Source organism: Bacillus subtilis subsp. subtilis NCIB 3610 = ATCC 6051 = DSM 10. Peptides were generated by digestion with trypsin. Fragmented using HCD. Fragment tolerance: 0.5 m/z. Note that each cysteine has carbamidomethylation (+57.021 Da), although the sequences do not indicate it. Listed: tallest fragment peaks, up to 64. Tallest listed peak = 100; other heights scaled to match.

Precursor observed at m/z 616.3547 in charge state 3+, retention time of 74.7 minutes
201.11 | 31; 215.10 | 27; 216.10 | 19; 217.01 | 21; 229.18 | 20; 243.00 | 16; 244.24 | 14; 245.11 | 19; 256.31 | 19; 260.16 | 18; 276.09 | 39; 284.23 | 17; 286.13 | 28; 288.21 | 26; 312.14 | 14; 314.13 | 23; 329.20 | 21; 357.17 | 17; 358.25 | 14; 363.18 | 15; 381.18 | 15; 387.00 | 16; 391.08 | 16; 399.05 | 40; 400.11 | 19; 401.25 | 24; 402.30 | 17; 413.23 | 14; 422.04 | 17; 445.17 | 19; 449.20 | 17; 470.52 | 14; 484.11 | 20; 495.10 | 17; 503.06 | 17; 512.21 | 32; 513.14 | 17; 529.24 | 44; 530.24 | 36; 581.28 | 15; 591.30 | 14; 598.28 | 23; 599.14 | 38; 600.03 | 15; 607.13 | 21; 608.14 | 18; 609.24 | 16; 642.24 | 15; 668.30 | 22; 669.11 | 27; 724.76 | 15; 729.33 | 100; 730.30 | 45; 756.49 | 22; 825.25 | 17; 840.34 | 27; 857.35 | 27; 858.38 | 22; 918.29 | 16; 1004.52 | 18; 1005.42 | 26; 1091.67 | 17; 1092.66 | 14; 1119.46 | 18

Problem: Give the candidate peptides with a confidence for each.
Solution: IGLDLPFSFQLSQLLR
Reliability: 99%

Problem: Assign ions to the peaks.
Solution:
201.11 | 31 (y_3++); 215.10 | 27 (?); 216.10 | 19 (?); 217.01 | 21 (?); 229.18 | 20 (?); 243.00 | 16 (?); 244.24 | 14 (?); 245.11 | 19 (?); 256.31 | 19 (?); 260.16 | 18 (?); 276.09 | 39 (?); 284.23 | 17 (b_3); 286.13 | 28 (?); 288.21 | 26 (y_2); 312.14 | 14 (?); 314.13 | 23 (?); 329.20 | 21 (?); 357.17 | 17 (?); 358.25 | 14 (?); 363.18 | 15 (?); 381.18 | 15 (b_4-H2O); 387.00 | 16 (?); 391.08 | 16 (?); 399.05 | 40 (b_4); 400.11 | 19 (?); 401.25 | 24 (y_3); 402.30 | 17 (?); 413.23 | 14 (?); 422.04 | 17 (?); 445.17 | 19 (?); 449.20 | 17 (?); 470.52 | 14 (?); 484.11 | 20 (?); 495.10 | 17 (?); 503.06 | 17 (y_8++); 512.21 | 32 (b_5); 513.14 | 17 (?); 529.24 | 44 (y_4); 530.24 | 36 (?); 581.28 | 15 (?); 591.30 | 14 (b_6-H2O); 598.28 | 23 (y_5-H2O); 599.14 | 38 (?); 600.03 | 15 (?); 607.13 | 21 (?); 608.14 | 18 (?); 609.24 | 16 (?); 642.24 | 15 (?); 668.30 | 22 (y_11++); 669.11 | 27 (?); 724.76 | 15 (y_12++); 729.33 | 100 (y_6); 730.30 | 45 (y_6 iso1); 756.49 | 22 (b_7); 825.25 | 17 (?); 840.34 | 27 (?); 857.35 | 27 (y_7); 858.38 | 22 (?); 918.29 | 16 (?); 1004.52 | 18 (y_8); 1005.42 | 26 (?); 1091.67 | 17 (y_9); 1092.66 | 14 (y_9 iso1); 1119.46 | 18 (?)

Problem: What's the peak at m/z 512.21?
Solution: m/z 512.21: b_5, the first 5 residues (IGLDL), charge 1+.